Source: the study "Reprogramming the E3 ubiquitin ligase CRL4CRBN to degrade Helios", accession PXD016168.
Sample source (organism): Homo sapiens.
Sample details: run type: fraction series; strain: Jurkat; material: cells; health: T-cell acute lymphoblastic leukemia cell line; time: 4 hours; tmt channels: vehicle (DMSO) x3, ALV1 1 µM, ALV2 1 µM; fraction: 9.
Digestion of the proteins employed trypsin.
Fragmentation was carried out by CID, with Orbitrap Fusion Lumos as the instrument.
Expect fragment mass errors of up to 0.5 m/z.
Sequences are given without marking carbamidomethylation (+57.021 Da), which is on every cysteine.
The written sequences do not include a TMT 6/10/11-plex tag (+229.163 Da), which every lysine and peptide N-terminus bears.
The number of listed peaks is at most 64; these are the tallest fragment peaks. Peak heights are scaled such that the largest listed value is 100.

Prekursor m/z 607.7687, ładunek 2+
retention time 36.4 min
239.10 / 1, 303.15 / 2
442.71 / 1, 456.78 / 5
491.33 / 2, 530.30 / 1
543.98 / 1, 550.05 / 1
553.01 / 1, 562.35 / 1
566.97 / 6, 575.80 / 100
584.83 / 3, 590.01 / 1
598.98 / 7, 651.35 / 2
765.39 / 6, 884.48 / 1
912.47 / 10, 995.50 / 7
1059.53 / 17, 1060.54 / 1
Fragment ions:
- 303.15: y2 +M[+15.9949]H
- 491.33: b3 +GGF
- 651.35: b4 +C
- 765.39: b5 +N
- 912.47: b6 +F
- 1059.53: b7 +M[+15.9949]
- 598.98: precursor-H2O++
- 1060.54: b7 M+1
ID: GGFCNFM[+15.9949]H
Reliability: 99%
Also possible: none close
Modifications: oxidation on M7
Formula: C50[13C]4H76N13[15N]O14S2
Calculated mass: 1213.5211 Da
Explained intensity: 26%
Precursor neutral mass: 1213.523 Da